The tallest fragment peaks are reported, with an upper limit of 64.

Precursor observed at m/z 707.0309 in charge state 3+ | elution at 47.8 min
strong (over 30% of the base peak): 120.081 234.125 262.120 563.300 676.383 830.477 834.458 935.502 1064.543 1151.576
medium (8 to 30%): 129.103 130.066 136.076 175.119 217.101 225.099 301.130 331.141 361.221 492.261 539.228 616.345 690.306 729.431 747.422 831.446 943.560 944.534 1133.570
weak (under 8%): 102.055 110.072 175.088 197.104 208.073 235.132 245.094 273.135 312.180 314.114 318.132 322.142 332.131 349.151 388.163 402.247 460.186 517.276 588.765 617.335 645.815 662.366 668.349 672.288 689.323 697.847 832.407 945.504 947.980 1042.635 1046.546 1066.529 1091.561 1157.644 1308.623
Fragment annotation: y7 at 830.477, b2 at 225.099, immonium Y at 136.076, y1 at 175.119, b9++ at 539.228, y8 at 943.560, y5 at 616.345, y6 at 729.431, b3 at 388.163, y4 at 517.276, immonium H at 110.072, immonium E at 102.055, y3 at 402.247, y10 at 1157.644, y9 at 1042.635, a2 at 197.104, b10++ at 588.765
Candidate: SHYTETDKDVITLVDLNR
Est. probability: 0.99
Formula: C91H147N25O33; Error: +5.4 ppm; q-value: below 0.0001; From protein: Glutamyl-tRNA(Gln) amidotransferase subunit B, mitochondrial (PET112, P33893); Organism: Saccharomyces cerevisiae; Precursor neutral mass: 2118.071 Da; Stretches of unproven order: S1-H2, T4-K8, L16-N17
Likely also present: NFSETSALAMSVR [z=2] - b2 at 262.120, b3 at 349.151, y3 at 361.221, y4 at 492.261, y5 at 563.300, y6 at 676.383, y7 at 747.422, y8 at 834.458, y9 at 935.502, y10 at 1064.543, y11 at 1151.576

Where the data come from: Source organism: Saccharomyces cerevisiae. The sample: material: mitochondria; genotype: wild type; method: Orbitrap Exploris 480, DDA positive mode. The proteins underwent trypsin digestion. Which fragmentation method? HCD.